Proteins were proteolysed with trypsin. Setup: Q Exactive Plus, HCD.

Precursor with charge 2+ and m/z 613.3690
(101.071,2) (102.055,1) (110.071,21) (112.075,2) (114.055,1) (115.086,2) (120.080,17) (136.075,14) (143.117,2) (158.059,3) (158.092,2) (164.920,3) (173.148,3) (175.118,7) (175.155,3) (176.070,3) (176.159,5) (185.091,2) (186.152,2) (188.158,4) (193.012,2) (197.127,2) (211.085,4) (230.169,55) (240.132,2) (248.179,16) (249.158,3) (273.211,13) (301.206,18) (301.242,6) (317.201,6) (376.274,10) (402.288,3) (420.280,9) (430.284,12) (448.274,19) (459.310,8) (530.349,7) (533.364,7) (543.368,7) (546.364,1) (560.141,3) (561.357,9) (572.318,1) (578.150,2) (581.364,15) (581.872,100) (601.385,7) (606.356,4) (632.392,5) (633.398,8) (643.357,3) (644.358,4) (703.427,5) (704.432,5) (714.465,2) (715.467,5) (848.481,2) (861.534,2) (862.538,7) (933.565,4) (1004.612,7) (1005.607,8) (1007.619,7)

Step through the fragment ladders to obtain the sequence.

Precursor record: m/z 613.3690 | charge 2+ | neutral mass 1224.723 Da.

b ions read from the N-terminal end; the starting point is a proton (1.007):
b1 301.206: +300.199 = A with the terminal +229.16
b2 448.274: +147.068 = F
b3 561.357: +113.083 = L/I
b4 632.392: +71.035 = A
b5 703.427: +71.035 = A
Interval from the last b ion to the full peptide (MH+ less H2O): 504.29 = a gap (could be K(+229.16) + M(+15.99), in either order)

From these steps alone: (tmt)-AFLAA<gap 504.29>. L is written for L/I.

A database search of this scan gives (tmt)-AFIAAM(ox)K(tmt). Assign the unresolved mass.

M(ox)K(tmt) weighs 504.293, for the gap of 504.29.
The whole peptide comes to 1224.731 Da, against 1224.723 measured.

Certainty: confident, 99%
Peak assignments: 230.169 (cleaved tag), 448.274 (b2), 301.206 (b1), 120.080 (imm(F)), 273.211 (a1), 376.274 (y1), 561.357 (b3), 420.280 (a2), 459.310 (y2-CH4SO), 530.349 (y3-CH4SO), 601.385 (y4-CH4SO), 533.364 (a3), 703.427 (b5), 632.392 (b4), 861.534 (y6-CH4SO), 714.465 (y5-CH4SO)